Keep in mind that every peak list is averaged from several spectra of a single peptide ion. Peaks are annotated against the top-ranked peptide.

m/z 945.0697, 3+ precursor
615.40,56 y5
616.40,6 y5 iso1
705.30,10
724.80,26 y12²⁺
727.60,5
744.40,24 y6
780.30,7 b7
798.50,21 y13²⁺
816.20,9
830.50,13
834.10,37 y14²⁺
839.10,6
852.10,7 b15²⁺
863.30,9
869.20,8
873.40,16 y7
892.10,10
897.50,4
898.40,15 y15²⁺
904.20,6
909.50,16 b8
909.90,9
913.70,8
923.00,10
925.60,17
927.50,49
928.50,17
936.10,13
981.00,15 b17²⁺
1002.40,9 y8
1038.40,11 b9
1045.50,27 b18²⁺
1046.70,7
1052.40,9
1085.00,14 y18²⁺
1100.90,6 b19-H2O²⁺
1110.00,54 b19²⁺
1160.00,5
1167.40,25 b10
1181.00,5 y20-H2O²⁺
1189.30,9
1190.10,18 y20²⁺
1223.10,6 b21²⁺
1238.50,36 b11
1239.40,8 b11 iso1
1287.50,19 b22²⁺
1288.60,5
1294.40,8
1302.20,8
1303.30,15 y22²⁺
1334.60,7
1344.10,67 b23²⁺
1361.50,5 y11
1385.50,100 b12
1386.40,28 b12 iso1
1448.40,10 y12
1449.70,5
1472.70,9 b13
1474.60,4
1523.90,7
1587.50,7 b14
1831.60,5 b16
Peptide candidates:
1. VEPEPIDEEEAFSDDEEEEPEEIK (0.99)
Formula: C120H177N25O54
Monoisotopic mass: 2832.1873 Da
Bonds covered: 19 of 23
Species: Schizosaccharomyces pombe
Order not fixed by the main ion series: V1-E2, P3-E4, P5-I6, P20-E21

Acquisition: Biological source: Schizosaccharomyces pombe. The data were collected using CID fragmentation. Fragments were measured at unit resolution, so match them within 0.5 m/z.